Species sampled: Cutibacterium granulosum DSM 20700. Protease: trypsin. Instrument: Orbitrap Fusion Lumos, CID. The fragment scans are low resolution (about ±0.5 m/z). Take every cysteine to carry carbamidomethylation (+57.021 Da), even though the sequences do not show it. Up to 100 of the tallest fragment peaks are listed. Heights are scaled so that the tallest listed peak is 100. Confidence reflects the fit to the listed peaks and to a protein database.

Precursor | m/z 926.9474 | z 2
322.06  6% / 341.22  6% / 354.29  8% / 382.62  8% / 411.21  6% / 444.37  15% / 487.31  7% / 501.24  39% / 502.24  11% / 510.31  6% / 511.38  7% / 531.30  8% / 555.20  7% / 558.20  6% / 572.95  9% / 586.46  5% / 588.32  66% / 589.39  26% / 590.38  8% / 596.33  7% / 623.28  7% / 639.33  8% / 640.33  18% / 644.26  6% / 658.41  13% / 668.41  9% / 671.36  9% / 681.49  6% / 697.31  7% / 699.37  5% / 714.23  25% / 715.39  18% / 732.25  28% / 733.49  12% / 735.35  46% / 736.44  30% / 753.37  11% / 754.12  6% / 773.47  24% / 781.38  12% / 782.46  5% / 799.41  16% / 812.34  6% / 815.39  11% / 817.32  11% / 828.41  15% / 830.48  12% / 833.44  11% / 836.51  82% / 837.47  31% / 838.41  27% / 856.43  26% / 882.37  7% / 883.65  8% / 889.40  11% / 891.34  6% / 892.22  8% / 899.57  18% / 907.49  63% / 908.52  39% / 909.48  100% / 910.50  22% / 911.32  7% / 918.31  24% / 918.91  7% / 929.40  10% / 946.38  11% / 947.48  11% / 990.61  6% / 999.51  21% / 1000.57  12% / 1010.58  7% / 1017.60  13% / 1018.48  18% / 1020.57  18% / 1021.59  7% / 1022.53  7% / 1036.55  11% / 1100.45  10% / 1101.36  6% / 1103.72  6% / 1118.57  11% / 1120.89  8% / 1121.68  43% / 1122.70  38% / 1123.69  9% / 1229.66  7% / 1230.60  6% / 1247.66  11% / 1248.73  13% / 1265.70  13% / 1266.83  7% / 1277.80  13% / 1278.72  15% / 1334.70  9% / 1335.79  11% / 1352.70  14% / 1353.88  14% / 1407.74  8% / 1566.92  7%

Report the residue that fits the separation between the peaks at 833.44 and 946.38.
The residue matching the gap of 112.94 is leucine or isoleucine (L/I), residue mass 113.08.

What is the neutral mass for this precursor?
1851.880 Da, obtained as 2 × (m/z − 1.00728).

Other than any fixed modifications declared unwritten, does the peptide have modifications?
No modification to report.

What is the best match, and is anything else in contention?
GTQCEGVTLATFSGPTAR
P(correct): 99%

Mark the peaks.
* 444.37 = y4
* 501.24 = y5
* 502.24 = y5 13C
* 558.20 = b5-H2O
* 588.32 = y6
* 589.39 = y6 13C
* 639.33 = y13++
* 714.23 = b7-H2O
* 732.25 = b7
* 735.35 = y7
* 815.39 = b8-H2O
* 833.44 = b8
* 836.51 = y8
* 837.47 = y8 13C
* 889.40 = y17-H2O++ or y9-H2O
* 907.49 = y9
* 908.52 = y9 13C
* 929.40 = b9-NH3
* 946.38 = b9
* 999.51 = b10-H2O
* 1000.57 = b10-H2O 13C
* 1017.60 = b10
* 1020.57 = y10
* 1021.59 = y10 13C
* 1100.45 = b11-H2O
* 1101.36 = b11-H2O 13C
* 1103.72 = y11-H2O
* 1118.57 = b11
* 1121.68 = y11
* 1122.70 = y11 13C
* 1247.66 = b12-H2O
* 1265.70 = b12
* 1266.83 = b12 13C
* 1277.80 = y13
* 1334.70 = b13-H2O
* 1352.70 = b13
* 1353.88 = b13 13C

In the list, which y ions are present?
y4, y5, y6, y7, y8, y9, y10, y11 and y13.

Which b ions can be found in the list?
b7, b8, b9, b10, b11, b12 and b13.

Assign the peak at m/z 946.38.
Identity of m/z 946.38: b9 - the first 9 residues (GTQCEGVTL), charge 1+.

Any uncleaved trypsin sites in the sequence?
Missed sites: 0.